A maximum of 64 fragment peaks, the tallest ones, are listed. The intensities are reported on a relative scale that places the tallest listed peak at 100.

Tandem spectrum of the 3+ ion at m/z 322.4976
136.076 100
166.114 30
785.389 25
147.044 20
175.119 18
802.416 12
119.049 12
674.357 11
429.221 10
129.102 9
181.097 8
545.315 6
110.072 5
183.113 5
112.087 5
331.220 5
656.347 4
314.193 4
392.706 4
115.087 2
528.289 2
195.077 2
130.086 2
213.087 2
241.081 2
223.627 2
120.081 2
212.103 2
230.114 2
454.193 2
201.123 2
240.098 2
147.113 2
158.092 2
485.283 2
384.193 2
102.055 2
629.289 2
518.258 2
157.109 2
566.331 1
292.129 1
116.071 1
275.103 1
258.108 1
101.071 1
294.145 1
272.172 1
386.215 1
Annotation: 175.12 y(1) +R, 331.22 y(2) +R, 166.11 y(2) 2+, 223.63 y(3) 2+ +D, 545.32 y(4) +V, 674.36 y(5) +E, 802.42 y(6) +Q, 292.13 b(2) +YQ, 157.11 y(1)-H2O, 158.09 y(1)-NH3, 314.19 y(2)-NH3, 429.22 y(3)-NH3, 528.29 y(4)-NH3, 656.35 y(5)-H2O, 785.39 y(6)-NH3, 392.71 y(6)-H2O 2+, 275.10 b(2)-NH3, 230.11 int QE-CO, 240.10 int QE-H2O, 258.11 int QE, 101.07 imm. Q, 102.06 imm. E, 112.09 imm. R-NH3, 136.08 imm. Y
Candidate peptides:
#1 YQEVDRR: 0.99
Formula: C40H64N14O14 | Precursor mass error: -1.7 ppm | Matched intensity: 73% | Bond coverage: 6 of 6 | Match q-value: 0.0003 | Taxon: Mus musculus | Neutral mass: 964.471 Da | Residues the ladder does not order: none

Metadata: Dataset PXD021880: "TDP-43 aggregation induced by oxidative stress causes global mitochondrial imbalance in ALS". Source organism: Mus musculus. enzyme=trypsin. Spectrometer: Q Exactive HF. Fragments with a clear isotope pattern were recalculated as singly charged ions.